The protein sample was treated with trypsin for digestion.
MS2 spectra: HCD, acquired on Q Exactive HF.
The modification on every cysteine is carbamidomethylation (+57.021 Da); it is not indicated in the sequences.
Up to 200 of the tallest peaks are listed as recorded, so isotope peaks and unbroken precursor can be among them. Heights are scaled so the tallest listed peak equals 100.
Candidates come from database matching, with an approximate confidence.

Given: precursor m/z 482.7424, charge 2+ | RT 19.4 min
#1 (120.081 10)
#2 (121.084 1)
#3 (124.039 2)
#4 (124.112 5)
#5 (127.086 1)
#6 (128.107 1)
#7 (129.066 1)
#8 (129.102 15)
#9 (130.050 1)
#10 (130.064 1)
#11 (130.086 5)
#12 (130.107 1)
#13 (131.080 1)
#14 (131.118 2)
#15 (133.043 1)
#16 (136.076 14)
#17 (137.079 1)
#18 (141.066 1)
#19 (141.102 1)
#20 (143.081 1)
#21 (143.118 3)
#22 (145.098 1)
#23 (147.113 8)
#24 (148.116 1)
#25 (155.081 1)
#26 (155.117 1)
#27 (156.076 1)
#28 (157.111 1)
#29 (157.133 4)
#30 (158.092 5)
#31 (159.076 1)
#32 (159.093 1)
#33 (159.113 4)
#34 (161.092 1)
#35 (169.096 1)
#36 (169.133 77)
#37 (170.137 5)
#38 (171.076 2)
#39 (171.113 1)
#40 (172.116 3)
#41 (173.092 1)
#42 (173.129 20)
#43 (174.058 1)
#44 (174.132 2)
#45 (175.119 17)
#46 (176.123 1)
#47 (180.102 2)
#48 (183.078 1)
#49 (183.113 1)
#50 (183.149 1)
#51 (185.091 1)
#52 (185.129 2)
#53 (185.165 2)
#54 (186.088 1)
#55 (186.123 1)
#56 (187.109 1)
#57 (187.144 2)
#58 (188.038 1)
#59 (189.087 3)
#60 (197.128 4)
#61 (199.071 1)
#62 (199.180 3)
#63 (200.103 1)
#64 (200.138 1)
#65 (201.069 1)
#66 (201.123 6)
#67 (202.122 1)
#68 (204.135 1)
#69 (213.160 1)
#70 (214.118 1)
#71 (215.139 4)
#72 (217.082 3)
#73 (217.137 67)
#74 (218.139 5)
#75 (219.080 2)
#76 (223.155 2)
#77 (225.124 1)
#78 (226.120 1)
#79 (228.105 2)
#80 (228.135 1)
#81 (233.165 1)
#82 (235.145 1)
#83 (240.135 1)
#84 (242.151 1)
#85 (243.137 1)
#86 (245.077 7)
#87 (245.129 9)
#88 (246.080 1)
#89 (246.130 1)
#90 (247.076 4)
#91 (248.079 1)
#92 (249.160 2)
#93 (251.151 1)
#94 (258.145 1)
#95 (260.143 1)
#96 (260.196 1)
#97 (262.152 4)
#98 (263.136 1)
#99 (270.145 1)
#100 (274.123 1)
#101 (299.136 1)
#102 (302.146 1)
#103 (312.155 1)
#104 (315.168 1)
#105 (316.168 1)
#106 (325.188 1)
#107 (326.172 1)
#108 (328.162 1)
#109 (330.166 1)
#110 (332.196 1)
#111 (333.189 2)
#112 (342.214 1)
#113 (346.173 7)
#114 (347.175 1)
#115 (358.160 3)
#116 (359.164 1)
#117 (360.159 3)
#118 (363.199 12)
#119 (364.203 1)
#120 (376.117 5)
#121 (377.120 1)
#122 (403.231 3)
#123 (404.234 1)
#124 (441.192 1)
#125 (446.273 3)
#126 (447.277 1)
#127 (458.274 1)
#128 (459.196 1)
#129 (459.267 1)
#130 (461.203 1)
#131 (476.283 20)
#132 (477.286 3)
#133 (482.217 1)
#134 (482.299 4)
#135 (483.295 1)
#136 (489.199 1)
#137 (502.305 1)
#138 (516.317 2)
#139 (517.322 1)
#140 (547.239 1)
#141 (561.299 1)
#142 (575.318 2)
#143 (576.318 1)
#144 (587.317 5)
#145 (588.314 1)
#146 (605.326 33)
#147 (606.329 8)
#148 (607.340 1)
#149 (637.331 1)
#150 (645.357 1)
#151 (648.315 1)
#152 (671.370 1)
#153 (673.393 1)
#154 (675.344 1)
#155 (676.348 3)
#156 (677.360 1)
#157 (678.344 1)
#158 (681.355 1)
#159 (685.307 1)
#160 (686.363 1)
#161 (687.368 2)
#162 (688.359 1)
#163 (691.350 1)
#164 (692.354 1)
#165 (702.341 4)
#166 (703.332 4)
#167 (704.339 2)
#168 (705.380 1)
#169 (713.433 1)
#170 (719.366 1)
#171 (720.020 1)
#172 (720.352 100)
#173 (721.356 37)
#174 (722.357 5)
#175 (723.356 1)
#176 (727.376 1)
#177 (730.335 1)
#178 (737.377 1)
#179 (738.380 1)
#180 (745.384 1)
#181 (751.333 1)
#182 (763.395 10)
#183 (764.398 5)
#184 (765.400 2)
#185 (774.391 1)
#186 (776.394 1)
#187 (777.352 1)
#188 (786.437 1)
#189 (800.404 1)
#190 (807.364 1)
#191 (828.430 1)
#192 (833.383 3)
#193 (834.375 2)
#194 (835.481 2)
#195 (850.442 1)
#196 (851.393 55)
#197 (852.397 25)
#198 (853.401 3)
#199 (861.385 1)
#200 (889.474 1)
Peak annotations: 175.12 (y1 +R), 262.15 (y2 +S), 363.20 (y3 +T), 476.28 (y4 +I), 605.33 (y5 +E), 720.35 (y6 +D), 851.39 (y7 +M), 245.13 (b2 +IM), 360.16 (b3 +D), 489.20 (b4 +E), 703.33 (b6 +IT), 158.09 (y1-NH3), 346.17 (y3-NH3), 458.27 (y4-H2O), 587.32 (y5-H2O), 702.34 (y6-H2O), 833.38 (y7-H2O), 217.14 (a2), 161.09 (int(TS-CO)), 171.08 (int(TS-H2O)), 187.14 (int(IT-CO)), 189.09 (int(TS)), 197.13 (int(IT-H2O)), 215.14 (int(IT)), 217.08 (int(DE-CO)), 219.08 (int(MD-CO)), 245.08 (int(DE)), 247.08 (int(MD)), 358.16 (int(DEI)), 376.12 (int(MDE)), 176.12 (y1 iso1), 218.14 (a2 iso1), 246.08 (int(DE) iso1), 246.13 (b2 iso1), 248.08 (int(MD) iso1), 347.18 (y3-NH3 iso1), 359.16 (int(DEI) iso1), 364.20 (y3 iso1), 377.12 (int(MDE) iso1), 477.29 (y4 iso1), 588.31 (y5-H2O iso1), 606.33 (y5 iso1), 704.34 (b6 iso1), 721.36 (y6 iso1), 722.36 (y6 iso2), 723.36 (y6 iso3), 852.40 (y7 iso1), 853.40 (y7 iso2)
Peptide: IMDEITSR (firm)
Modifications: none; Elemental formula: C39H69N11O15S; Calculated mass: 963.4695 Da; Precursor error: +0.7 ppm; Share of listed intensity explained: 59%; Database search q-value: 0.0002